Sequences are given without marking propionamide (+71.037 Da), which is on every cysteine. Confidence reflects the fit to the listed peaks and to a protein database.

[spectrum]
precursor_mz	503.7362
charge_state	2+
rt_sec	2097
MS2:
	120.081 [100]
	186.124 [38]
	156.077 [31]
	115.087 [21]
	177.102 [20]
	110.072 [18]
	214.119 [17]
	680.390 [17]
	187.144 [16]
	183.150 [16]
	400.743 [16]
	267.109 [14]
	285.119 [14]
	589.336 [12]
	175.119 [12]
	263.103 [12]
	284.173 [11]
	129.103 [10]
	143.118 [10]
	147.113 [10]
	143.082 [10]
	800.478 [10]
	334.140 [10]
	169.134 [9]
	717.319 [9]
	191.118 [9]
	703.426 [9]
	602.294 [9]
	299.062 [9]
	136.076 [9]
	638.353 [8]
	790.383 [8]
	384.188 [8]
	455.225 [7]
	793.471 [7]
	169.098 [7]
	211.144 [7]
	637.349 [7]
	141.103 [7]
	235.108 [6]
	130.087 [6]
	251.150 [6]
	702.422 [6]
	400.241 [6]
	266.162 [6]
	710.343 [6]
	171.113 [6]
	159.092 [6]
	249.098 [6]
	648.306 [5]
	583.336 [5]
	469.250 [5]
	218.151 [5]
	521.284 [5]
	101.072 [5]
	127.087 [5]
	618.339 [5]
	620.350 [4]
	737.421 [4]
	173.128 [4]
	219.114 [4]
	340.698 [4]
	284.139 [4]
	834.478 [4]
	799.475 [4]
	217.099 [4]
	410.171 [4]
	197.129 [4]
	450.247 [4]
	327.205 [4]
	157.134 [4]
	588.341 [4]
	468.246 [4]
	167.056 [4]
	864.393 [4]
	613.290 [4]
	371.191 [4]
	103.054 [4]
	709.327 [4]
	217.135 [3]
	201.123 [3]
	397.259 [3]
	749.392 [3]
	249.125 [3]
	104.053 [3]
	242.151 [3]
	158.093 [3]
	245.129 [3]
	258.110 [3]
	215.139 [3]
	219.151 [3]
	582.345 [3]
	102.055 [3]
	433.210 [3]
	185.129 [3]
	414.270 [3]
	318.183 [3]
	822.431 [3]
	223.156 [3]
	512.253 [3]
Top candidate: AAFDFAVEH
Assignment confidence: very high, 99%
Elemental formula: C47H63N11O14
Calculated monoisotopic mass: 1005.4556 Da
Cleavages seen: 7 of 8
Specificity: one end was not made by the enzyme
Labelled peaks: y1 +H 156.077; y2 +E 285.119; y3 +V 384.188; y4 +A 455.225; y5 +F 602.294; y6 +D 717.319; y7 +F 864.393; b2 +AA 143.082; y2-H2O 267.109; y4-H2O 2+ 219.114; a2 115.087; internal-FAV 318.183; internal-AFD 334.140; internal-FDF 410.171; internal-DFAV 433.210; imm(E) 102.055; imm(H) 110.072; imm(F) 120.081

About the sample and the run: Digestion of the proteins employed trypsin. Mass spectrometer: Q Exactive.